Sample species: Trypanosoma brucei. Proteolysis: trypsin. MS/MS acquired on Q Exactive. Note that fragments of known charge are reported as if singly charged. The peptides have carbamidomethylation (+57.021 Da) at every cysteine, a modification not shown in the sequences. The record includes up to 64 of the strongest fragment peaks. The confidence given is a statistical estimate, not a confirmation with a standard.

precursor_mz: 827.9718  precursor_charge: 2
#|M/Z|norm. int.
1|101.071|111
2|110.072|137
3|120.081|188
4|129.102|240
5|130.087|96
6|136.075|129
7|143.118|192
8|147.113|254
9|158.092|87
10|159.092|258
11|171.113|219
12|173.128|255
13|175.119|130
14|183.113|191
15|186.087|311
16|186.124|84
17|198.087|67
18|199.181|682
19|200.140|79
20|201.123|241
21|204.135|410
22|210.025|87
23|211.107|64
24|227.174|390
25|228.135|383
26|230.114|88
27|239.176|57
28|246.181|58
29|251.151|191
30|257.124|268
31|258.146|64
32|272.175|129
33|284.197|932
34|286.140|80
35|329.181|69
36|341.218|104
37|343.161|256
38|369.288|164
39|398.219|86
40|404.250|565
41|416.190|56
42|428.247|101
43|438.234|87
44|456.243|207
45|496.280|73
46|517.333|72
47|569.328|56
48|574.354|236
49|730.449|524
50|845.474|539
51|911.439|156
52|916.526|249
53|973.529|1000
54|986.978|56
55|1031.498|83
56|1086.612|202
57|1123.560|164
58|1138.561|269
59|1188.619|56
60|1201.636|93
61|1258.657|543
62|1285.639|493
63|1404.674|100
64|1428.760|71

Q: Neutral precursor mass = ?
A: In daltons, 1653.929, from (m/z − 1.00728) × 2.

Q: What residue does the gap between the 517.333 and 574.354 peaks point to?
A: They sit 57.021 apart, and that matches glycine (G) (residue mass 57.021).

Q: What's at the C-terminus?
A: It is lysine (K).

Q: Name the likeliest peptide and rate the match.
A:
1. ILGLGDLGAN[Deamidated]GVGISIGK	secure

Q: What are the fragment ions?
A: 129.102: y1-H2O | 130.087: y1-NH3 | 143.118: int(LG-CO) | 147.113: y1 | 171.113: int(LG) | 173.128: int(IS-CO) | 183.113: int(IS-H2O) | 186.124: y2-H2O | 199.181: a2 | 201.123: int(IS) | 204.135: y2 | 227.174: b2 | 228.135: int(GLG) | 258.146: int(GIS) | 284.197: b3 | 286.140: int(LGD) | 341.218: int(LGLG) | 343.161: int(GLGD) | 404.250: y4 | 517.333: y5 | 569.328: b6 | 574.354: y6 | 730.449: y8 | 845.474: y9 | 973.529: y11 | 1086.612: y12 | 1201.636: y13 | 1258.657: y14 | 1428.760: y16

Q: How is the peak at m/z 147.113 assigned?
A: m/z 147.113 corresponds to y1, i.e. the last residue (K), charge 1+.

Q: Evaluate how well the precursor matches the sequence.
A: Calc. m/z 827.9723, error -0.7 ppm.

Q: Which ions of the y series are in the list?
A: y1, y2, y4, y5, y6, y8, y9, y11, y12, y13, y14 and y16.

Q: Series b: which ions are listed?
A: b2, b3 and b6.